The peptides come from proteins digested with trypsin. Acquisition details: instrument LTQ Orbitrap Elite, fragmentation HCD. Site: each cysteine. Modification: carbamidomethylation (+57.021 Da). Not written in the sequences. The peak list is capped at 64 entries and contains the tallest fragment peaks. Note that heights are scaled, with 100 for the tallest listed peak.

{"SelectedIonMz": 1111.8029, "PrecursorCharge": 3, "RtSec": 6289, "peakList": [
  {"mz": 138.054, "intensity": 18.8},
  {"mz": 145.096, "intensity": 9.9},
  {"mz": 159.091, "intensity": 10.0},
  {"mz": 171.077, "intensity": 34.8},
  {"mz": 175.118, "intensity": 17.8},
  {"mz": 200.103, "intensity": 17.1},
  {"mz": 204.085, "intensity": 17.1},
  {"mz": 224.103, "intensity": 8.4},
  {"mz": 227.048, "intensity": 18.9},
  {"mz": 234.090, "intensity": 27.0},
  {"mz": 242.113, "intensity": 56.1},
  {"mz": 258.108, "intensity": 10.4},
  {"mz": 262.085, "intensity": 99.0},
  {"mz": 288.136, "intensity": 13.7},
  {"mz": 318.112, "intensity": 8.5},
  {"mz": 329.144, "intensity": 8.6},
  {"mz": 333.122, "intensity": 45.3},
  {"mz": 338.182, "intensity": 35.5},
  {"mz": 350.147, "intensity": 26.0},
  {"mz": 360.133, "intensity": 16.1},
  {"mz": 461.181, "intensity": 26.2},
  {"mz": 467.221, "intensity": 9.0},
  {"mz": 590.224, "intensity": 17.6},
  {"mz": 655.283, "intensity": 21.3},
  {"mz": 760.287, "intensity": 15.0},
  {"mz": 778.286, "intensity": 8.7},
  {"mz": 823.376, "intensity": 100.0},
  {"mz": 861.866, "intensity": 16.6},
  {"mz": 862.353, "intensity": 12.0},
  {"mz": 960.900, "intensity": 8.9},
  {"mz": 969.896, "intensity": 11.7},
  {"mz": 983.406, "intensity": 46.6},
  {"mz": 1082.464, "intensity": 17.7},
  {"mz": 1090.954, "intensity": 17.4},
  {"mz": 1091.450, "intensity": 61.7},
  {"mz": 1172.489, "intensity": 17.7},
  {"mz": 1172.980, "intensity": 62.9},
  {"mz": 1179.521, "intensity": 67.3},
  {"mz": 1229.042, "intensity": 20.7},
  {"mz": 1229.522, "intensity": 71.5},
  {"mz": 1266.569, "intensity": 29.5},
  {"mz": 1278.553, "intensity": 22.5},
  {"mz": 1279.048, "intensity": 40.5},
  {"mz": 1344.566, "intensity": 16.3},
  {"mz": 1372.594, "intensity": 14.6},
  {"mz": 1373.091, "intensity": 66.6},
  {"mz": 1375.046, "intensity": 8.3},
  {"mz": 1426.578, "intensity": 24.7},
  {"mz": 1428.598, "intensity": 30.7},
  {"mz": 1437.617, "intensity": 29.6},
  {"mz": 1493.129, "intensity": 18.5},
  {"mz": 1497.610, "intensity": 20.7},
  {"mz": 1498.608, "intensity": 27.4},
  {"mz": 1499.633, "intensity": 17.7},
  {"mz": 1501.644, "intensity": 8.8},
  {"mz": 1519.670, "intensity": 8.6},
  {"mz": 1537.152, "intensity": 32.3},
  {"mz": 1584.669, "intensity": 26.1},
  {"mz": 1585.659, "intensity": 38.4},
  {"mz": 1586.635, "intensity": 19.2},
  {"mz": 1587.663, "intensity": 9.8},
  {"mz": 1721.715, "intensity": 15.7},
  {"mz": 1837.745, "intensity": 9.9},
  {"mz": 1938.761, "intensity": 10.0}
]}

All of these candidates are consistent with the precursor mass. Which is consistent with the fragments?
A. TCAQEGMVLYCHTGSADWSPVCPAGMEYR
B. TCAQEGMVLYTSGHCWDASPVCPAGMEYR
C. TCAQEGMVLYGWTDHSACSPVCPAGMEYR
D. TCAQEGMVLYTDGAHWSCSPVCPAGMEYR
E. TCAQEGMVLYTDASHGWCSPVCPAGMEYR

Result: C, TCAQEGMVLYGWTDHSACSPVCPAGMEYR.

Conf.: very strong, 99%
Fragment ions: immonium W at 159.091, y1+ at 175.118, AQ internal at 200.103, a2+ at 234.090, QE internal at 258.108, b2+ at 262.085, WT internal at 288.136, EGM internal at 318.112, AQE internal at 329.144, b3+ at 333.122, y2+ at 338.182, CAQ internal at 360.133, b4+ at 461.181, y3+ at 467.221, b5+ at 590.224, y5+ at 655.283, b7-H2O+ at 760.287, b7+ at 778.286, y7+ at 823.376, y17-NH3++ at 960.900, y8+ at 983.406, y9+ at 1082.464, y19++ at 1090.954, y20++ at 1172.489, y10+ at 1179.521, y21++ at 1229.042, y11+ at 1266.569, y22++ at 1278.553, y22++ 13C at 1279.048, y24++ at 1372.594, y12+ at 1426.578, y25-NH3++ at 1428.598, y13+ at 1497.610, b27++ at 1498.608, y14+ at 1584.669, y15+ at 1721.715